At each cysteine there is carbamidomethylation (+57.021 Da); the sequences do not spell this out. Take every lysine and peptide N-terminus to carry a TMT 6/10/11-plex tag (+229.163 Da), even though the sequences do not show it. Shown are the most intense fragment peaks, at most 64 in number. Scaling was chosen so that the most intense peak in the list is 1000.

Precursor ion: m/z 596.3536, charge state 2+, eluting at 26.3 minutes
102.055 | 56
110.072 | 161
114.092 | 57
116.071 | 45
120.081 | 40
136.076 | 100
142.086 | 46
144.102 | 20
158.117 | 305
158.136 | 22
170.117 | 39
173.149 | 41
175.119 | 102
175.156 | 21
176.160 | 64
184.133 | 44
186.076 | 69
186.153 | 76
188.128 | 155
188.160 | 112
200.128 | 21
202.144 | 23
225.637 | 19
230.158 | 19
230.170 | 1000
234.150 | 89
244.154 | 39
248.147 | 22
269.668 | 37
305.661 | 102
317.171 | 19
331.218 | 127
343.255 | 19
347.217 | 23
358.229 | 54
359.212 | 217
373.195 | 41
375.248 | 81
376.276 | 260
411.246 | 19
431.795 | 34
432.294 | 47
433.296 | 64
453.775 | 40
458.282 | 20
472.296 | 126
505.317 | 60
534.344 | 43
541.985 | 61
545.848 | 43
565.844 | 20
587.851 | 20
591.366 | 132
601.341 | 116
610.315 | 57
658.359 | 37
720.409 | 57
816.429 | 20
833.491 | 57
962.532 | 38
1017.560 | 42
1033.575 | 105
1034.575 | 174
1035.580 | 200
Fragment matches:
  376.276 y1+
  433.296 y2+
  534.344 y3+
  591.366 y4+
  720.409 y5+
  833.491 y6+
  359.212 b1+
  472.296 b2+
  601.341 b3+
  658.359 b4+
  816.429 b6+
  331.218 a1+
  102.055 immonium E
  230.170 whole tag
Candidate: ELEGTGK [confident]
Elemental formula: C46[13C]8H92N10[15N]2O17
Calculated monoisotopic mass: 1190.6912 Da
Bond coverage: 6 of 6
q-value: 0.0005
From protein: Titin (Ttn, A2ASS6)
Protein's organism: Mus musculus
Neutral mass: 1190.693 Da
Stretches of unproven order: none

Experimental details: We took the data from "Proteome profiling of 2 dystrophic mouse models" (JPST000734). The sample was sourced from Mus musculus. Muscle cryosections lysed in SDS, filter-aided digestion with trypsin, TMT10plex labelling, IPG-IEF pH 3.7-4.9 peptide fractionation; nanoLC C18 with DMSO/formic acid gradient, Q Exactive data-dependent top-5 HCD. The sample: strain: C57BL/6 background; material: tibialis anterior muscle; health: mixed: healthy and Duchenne muscular dystrophy models; multiplexed genotypes: wild type, mdx, mdx52 (3 mice each); fraction: IEF fraction 57. The protein sample was treated with trypsin for digestion. For these measurements the instrument was Q Exactive and fragmentation was done by HCD.